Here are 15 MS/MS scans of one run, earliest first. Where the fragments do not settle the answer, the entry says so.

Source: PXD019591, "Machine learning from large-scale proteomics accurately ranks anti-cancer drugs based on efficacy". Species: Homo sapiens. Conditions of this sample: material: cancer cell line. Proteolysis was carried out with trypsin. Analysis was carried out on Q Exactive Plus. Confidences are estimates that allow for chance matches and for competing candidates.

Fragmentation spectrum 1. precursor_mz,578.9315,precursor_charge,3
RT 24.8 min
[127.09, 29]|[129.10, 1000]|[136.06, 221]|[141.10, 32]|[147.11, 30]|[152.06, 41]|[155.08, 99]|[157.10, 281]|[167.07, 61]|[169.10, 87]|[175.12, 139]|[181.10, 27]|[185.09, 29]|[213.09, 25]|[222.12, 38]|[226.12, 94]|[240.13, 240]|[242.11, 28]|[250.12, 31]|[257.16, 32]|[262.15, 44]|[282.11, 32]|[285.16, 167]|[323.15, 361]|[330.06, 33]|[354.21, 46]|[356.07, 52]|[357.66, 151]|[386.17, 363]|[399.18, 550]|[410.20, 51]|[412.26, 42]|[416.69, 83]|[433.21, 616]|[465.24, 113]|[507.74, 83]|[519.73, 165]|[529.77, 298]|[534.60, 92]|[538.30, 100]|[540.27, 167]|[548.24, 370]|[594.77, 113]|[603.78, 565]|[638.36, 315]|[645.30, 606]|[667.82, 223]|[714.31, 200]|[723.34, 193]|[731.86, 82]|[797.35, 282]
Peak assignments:
175.12  y1 +R
262.15  y2 +S
433.21  y4 +GN
548.24  y5 +D
645.30  y6 +P
323.15  y6(2+)
157.10  b2 +GV
285.16  b3 +Q
638.36  b7
714.31  y7-H3PO4
357.66  y7-H3PO4(2+)
129.10  a2
257.16  a3
127.09  GP-CO internal
141.10  PA-CO internal
155.08  GP internal
169.10  PA internal
185.09  PS internal
213.09  PD internal
226.12  PAG internal
242.11  GPS internal
354.21  QKP internal
410.20  PAGPS internal
Candidate: GVQKPAGPSTS[Phospho]PDGNSR
Chance of being right: 0.95
Next best: n/a
Theoretical neutral mass: 1733.7734 Da | Bonds covered: 8 of 16 | Order taken from the database: G1-V2, K4-G7, P8-S11, G14-N15

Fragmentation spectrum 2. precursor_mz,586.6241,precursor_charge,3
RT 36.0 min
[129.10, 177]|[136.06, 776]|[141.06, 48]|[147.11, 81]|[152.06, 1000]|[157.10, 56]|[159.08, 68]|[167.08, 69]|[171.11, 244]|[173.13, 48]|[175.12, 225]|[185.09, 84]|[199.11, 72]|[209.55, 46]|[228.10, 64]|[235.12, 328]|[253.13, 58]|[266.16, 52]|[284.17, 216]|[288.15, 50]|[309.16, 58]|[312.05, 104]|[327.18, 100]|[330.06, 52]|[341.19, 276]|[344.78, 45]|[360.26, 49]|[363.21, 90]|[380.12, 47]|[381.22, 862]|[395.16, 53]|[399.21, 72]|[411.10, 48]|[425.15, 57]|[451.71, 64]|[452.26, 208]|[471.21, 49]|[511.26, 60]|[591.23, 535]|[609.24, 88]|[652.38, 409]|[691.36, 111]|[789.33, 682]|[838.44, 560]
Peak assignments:
147.11  y1 +K
284.17  y2 +H
381.22  y3 +P
452.26  y4 +A
652.38  y6 +SL
838.44  y8 +GE
425.15  b3 +TRS[Phospho]
609.24  b5 +PS
129.10  y1-H2O
266.16  y2-H2O
363.21  y3-H2O
327.18  b3-H3PO4
511.26  b5-H3PO4
591.23  b5-H2O
789.33  b7-H2O
395.16  b7-H2O(2+)
451.71  b8-H2O(2+)
157.10  PS-CO internal
167.08  PS-H2O internal
171.11  LG internal
185.09  PS internal
199.11  PT internal
235.12  PH internal
Candidate: TRS[Phospho]PSPTLGESLAPHK
Chance of being right: 0.85
Next best: T[Phospho]RSPSPTLGESLAPHK [0.10]
Theoretical neutral mass: 1756.8509 Da | Bonds covered: 8 of 15 | Order taken from the database: T1-S3, P4-S5, P6-L8, G9-E10, S11-L12

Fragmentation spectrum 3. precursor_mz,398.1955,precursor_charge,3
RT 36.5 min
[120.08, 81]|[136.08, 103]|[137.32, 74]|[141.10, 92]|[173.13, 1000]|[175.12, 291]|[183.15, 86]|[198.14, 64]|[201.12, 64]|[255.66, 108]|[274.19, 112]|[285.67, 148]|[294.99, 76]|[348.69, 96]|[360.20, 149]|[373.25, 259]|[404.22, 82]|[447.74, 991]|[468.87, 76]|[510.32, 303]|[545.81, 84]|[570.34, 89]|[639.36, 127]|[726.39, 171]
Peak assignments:
175.12  y1 +R
274.19  y2 +V
373.25  y3 +V
510.32  y4 +H
255.66  y4(2+)
639.36  y5 +E
726.39  y6 +S
201.12  b2 +SI
404.22  y7-H2O(2+)
447.74  y8-H3PO4(2+)
173.13  a2
Candidate: SIS[Phospho]VSEHVVR
Chance of being right: 0.95
Next best: n/a
Theoretical neutral mass: 1191.5649 Da | Bonds covered: 7 of 9 | Order taken from the database: S1-I2, S3-V4

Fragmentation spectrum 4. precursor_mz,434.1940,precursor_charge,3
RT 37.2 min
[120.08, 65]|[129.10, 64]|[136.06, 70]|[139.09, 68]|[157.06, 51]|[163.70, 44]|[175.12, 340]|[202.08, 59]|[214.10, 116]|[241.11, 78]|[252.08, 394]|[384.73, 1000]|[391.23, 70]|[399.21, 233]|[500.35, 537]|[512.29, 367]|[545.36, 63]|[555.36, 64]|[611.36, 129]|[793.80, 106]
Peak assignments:
175.12  y1 +R
399.21  y3 +SH
512.29  y4 +L
611.36  y5 +V
202.08  b2 +SN
120.08  imm. F
Candidate: SNS[Phospho]SSFVLSHR
Chance of being right: 0.35
Next best: SNSS[Phospho]SFVLSHR [0.30]; SNSSS[Phospho]FVLSHR [0.25]; S[Phospho]NSSSFVLSHR [0.10]

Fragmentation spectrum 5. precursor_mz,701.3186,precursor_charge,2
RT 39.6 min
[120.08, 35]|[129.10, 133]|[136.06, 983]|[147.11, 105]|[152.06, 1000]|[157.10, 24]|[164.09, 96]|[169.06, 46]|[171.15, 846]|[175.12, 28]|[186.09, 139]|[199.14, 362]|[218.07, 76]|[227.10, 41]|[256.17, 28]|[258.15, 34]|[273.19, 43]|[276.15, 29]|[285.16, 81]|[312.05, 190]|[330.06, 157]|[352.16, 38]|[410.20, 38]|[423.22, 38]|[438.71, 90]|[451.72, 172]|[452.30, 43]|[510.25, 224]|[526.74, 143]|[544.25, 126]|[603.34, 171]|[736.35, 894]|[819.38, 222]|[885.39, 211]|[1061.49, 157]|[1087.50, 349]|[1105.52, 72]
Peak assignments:
147.11  y1 +K
276.15  y2 +E
423.22  y3 +F
510.25  y4 +S
736.35  y6 +PE
199.14  b2 +VV
256.17  b3 +G
129.10  y1-H2O
258.15  y2-H2O
819.38  y7-H3PO4
410.20  y7-H3PO4(2+)
1105.52  y10-H3PO4
171.15  a2
285.16  VGQ internal
120.08  imm. F
Candidate: VVGQTT[Phospho]PESFEK
Chance of being right: 0.98
Next best: n/a
Theoretical neutral mass: 1400.6225 Da | Bonds covered: 7 of 11 | Order taken from the database: Q4-T6, P7-E8

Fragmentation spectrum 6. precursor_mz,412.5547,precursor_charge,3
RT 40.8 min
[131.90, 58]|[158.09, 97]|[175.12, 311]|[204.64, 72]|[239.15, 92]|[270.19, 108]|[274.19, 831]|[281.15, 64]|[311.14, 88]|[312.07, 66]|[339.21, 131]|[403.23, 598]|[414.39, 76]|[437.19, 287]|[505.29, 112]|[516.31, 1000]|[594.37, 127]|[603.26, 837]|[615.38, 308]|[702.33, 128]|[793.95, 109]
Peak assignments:
175.12  y1 +R
274.19  y2 +V
403.23  y3 +E
516.31  y4 +L
615.38  y5 +V
270.19  b2 +LR
437.19  b3 +S[Phospho]
311.14  b5(2+) +PS
158.09  y1-NH3
339.21  b3-H3PO4
603.26  b5-H2O
702.33  b6-H2O
Candidate: LRS[Phospho]PSVLEVR
Chance of being right: 0.99
Next best: n/a
Theoretical neutral mass: 1234.6435 Da | Bonds covered: 7 of 9 | Order taken from the database: L1-R2, P4-S5

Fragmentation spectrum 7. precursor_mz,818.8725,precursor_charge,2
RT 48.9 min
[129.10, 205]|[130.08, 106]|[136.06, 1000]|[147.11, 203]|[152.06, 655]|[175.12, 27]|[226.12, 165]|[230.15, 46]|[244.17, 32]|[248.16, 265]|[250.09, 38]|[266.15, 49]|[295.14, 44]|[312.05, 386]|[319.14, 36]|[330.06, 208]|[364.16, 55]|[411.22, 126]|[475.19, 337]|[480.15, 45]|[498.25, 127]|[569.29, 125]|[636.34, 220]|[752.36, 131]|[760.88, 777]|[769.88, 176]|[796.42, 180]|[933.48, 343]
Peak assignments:
147.11  y1 +K
248.16  y2 +T
411.22  y3 +Y
498.25  y4 +S
569.29  y5 +A
796.42  y7 +NL
933.48  y8 +H
636.34  y11(2+) +PQL
129.10  y1-H2O
130.08  y1-NH3
230.15  y2-H2O
769.88  parent-H3PO4(2+)
480.15  SS[Phospho]PQ internal
Candidate: [Gln->pyro-Glu]-QSS[Phospho]PQLHNLASYTK
Chance of being right: 0.70
Next best: [Gln->pyro-Glu]-QS[Phospho]SPQLHNLASYTK [0.25]

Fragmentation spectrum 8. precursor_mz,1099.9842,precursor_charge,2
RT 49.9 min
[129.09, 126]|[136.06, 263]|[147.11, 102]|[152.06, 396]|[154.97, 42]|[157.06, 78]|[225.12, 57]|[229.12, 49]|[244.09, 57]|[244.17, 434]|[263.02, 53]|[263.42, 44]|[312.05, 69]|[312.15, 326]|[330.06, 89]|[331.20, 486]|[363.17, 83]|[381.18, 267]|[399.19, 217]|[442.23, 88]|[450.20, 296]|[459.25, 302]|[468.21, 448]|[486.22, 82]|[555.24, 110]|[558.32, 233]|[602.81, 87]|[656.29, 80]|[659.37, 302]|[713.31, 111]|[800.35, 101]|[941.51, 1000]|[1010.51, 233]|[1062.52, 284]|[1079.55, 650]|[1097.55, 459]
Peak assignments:
147.11  y1 +K
244.17  y2 +P
331.20  y3 +S
459.25  y4 +Q
558.32  y5 +V
659.37  y6 +T
941.51  y9 +PNA
225.12  b2 +[Gln->pyro-Glu]-QI
312.15  b3 +S
399.19  b4 +S
486.22  b5 +S
442.23  y4-NH3
1010.51  y10-H3PO4
1097.55  y11-H3PO4
381.18  b4-H2O
468.21  b5-H2O
555.24  b6-H2O
656.29  b7-H2O
713.31  b8-H2O
Candidate: [Gln->pyro-Glu]-QISSSSTGC[Carbamidomethyl]LSS[Phospho]PNATVQSPK
Chance of being right: 0.95
Next best: n/a
Theoretical neutral mass: 2197.9562 Da | Bonds covered: 11 of 20 | Order taken from the database: Q1-I2, S6-S12, P13-A15

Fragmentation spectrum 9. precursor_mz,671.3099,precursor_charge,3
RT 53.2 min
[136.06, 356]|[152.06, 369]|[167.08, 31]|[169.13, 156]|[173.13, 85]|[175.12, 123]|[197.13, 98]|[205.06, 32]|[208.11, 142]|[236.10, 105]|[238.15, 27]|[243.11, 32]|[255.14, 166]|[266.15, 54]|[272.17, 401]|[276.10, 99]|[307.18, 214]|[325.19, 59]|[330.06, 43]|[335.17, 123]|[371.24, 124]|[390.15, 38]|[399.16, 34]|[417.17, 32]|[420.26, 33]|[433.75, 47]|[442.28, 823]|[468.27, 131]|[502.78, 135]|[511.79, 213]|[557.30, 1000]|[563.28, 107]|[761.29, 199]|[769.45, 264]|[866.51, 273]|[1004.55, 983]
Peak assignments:
175.12  y1 +R
272.17  y2 +P
371.24  y3 +V
442.28  y4 +A
557.30  y5 +D
769.45  y7 +VL
866.51  y8 +P
433.75  y8(2+)
276.10  b3 +AGM[Oxidation]
255.14  y2-NH3
468.27  y9-H3PO4(2+)
511.79  y10-H3PO4(2+)
761.29  b8-H2O
169.13  PV-CO internal
197.13  PV internal
205.06  GM[Oxidation] internal
243.11  NQ internal
417.17  SSNQ internal
Candidate: AGM[Oxidation]SSNQSISS[Phospho]PVLDAVPR
Chance of being right: 0.95
Next best: n/a
Theoretical neutral mass: 2010.9082 Da | Bonds covered: 8 of 18 | Order taken from the database: A1-M3, S4-S11, V13-L14

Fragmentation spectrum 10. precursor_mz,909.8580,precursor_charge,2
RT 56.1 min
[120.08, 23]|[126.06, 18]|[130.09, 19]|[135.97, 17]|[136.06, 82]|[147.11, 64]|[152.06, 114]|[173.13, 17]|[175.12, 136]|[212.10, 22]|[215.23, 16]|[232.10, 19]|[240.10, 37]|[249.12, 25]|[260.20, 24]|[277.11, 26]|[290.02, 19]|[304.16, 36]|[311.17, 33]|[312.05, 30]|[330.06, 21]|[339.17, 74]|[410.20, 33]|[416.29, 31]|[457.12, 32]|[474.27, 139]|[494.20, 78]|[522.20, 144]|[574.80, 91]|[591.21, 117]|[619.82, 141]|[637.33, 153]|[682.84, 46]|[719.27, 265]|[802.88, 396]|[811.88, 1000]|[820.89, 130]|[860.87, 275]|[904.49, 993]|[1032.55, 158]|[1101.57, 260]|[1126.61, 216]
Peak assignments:
175.12  y1 +R
304.16  y2 +E
474.27  y4 +GI
637.33  y5 +Y
904.49  y8 +PGL
1032.55  y9 +Q
1101.57  y10-H3PO4
619.82  y11-H3PO4(2+)
522.20  b5-H3PO4
860.87  parent-H3PO4(2+)
Candidate: [Acetyl]-S[Phospho]ESGHS[Phospho]QPGLYGIER
Chance of being right: 0.75
Next best: [Acetyl]-SES[Phospho]GHS[Phospho]QPGLYGIER [0.20]

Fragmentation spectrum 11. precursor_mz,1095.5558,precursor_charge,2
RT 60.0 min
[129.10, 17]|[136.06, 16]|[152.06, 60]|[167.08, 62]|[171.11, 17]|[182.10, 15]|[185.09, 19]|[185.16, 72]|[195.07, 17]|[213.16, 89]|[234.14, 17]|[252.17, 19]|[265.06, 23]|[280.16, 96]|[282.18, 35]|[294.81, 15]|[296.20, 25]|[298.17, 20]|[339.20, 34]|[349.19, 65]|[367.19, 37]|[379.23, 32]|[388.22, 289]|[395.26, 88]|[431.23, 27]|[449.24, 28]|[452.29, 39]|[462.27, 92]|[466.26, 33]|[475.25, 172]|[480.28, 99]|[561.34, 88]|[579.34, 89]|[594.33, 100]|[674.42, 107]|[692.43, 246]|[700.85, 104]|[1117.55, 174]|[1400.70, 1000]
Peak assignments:
234.14  y2 +SK
388.22  y4 +PG
475.25  y5 +S
1117.55  y11
1400.70  y14 +PSV
700.85  y14(2+)
213.16  b2 +VL
129.10  y1-H2O
395.26  b4-H3PO4
579.34  b6-H3PO4
692.43  b7-H3PO4
185.16  a2
167.08  PS-H2O internal
185.09  PS internal
265.06  S[Phospho]P internal
280.16  PSI-H2O internal
298.17  PSI internal
Candidate: VLLS[Phospho]PSIPSVGQDQTLSPGSK
Chance of being right: 0.80
Next best: VLLSPS[Phospho]IPSVGQDQTLSPGSK [0.10]

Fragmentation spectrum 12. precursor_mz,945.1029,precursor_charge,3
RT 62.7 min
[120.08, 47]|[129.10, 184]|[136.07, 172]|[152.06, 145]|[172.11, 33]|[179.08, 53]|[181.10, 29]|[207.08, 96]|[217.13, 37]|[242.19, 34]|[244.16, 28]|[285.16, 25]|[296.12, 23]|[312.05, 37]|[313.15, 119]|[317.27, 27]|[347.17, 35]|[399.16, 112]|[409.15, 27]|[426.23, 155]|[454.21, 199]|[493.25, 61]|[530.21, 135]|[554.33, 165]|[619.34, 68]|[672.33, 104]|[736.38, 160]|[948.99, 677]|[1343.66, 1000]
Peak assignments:
619.34  y5
493.25  y9(2+)
1343.66  y13
672.33  y13(2+)
736.38  y14(2+) +K
948.99  y19(2+)
347.17  b3 +QAF
172.11  a2
242.19  LK internal
313.15  PGSA internal
426.23  PGSAL internal
554.33  PGSALK internal
120.08  imm. F
Candidate: QAFS[Phospho]MYEPGSALKPFGGPPGDELTTR
Chance of being right: 0.35
Next best: QAFSMY[Phospho]EPGSALKPFGGPPGDELTTR [0.25]

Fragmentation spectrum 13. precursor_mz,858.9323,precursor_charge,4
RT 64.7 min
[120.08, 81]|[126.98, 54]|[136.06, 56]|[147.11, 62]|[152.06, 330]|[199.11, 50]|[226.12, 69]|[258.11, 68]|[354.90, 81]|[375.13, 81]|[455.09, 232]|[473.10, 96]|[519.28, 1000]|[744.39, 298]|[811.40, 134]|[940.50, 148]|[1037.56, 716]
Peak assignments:
147.11  y1 +K
744.39  y7
940.50  y9 +PV
1037.56  y10 +P
519.28  y10(2+)
226.12  PQ internal
258.11  QE internal
120.08  imm. F
Candidate: S[Phospho]PQESALLFIPVHSPSTEGPQLPPVPAATQEK
Chance of being right: 0.25
Next best: SPQESALLFIPVHS[Phospho]PSTEGPQLPPVPAATQEK [0.20]; SPQES[Phospho]ALLFIPVHSPSTEGPQLPPVPAATQEK [0.05]

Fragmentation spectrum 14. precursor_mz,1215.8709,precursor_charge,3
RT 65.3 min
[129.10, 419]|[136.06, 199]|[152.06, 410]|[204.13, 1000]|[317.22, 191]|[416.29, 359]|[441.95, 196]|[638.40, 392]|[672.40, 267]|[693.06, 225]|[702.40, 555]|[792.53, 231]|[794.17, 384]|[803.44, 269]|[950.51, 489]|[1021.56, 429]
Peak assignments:
204.13  y2 +GK
317.22  y3 +I
416.29  y4 +V
672.40  y6 +QQ
803.44  y7 +M
950.51  y8 +F
129.10  y1-H2O
Candidate: VKEEPVDSDEDAQIQEMES[Phospho]GEQAAFMQQVIGK
Chance of being right: 0.35
Next best: VKEEPVDS[Phospho]DEDAQIQEMESGEQAAFMQQVIGK [0.25]

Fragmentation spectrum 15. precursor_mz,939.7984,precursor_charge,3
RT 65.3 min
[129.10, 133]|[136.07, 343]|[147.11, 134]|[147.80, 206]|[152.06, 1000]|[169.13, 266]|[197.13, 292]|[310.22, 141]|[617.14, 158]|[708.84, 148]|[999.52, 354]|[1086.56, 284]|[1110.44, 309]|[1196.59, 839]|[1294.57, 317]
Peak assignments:
147.11  y1 +K
999.52  y9
1086.56  y10 +S
1110.44  b9
1294.57  b11 +LA
129.10  y1-H2O
1196.59  b11-H3PO4
169.13  PV-CO internal
197.13  PV internal
Candidate: S[Phospho]VDRLDETNLAPVLQSPDGNWVALK
Chance of being right: 0.40
Next best: SVDRLDET[Phospho]NLAPVLQSPDGNWVALK [0.20]